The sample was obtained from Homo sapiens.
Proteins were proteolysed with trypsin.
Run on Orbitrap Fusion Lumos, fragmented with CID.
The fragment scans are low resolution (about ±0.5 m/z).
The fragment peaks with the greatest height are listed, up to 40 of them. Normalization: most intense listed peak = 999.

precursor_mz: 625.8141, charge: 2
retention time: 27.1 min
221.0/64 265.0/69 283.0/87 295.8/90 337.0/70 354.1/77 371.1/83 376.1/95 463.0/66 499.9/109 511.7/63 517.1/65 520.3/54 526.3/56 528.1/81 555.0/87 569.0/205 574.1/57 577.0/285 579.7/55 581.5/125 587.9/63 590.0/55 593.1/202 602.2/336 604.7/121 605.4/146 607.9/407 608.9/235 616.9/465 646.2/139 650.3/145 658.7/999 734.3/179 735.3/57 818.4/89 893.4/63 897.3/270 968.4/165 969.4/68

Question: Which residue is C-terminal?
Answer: Lysine (K).

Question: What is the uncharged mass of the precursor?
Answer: 1249.614 Da [(m/z − 1.00728) × 2].

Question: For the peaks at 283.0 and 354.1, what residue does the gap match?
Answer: The distance between the peaks is 71.1, which fits the residue mass of alanine (A), 71.0.

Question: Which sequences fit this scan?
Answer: NPAAYENDK(tmt)
Conf.: 0.99

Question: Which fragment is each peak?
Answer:
- 376.1: y1
- 605.4: y3
- 734.3: y4
- 897.3: y5
- 968.4: y6
- 520.3: y7^2
- 569.0: y8^2
- 283.0: b3
- 354.1: b4
- 517.1: b5
- 646.2: b6
- 265.0: b3-H2O
- 337.0: b4-NH3
- 616.9: p-H2O^2
- 735.3: y4 M+1
- 969.4: y6 M+1

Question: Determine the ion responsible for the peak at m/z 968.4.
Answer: The identity of the m/z 968.4 peak is y6: the last 6 residues (AYENDK), charge 1+.

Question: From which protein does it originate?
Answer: Cytochrome b-c1 complex subunit 8 (UQCRQ, O14949), residues 74 to 82.

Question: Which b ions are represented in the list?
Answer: b3, b4, b5 and b6.

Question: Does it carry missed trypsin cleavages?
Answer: Zero.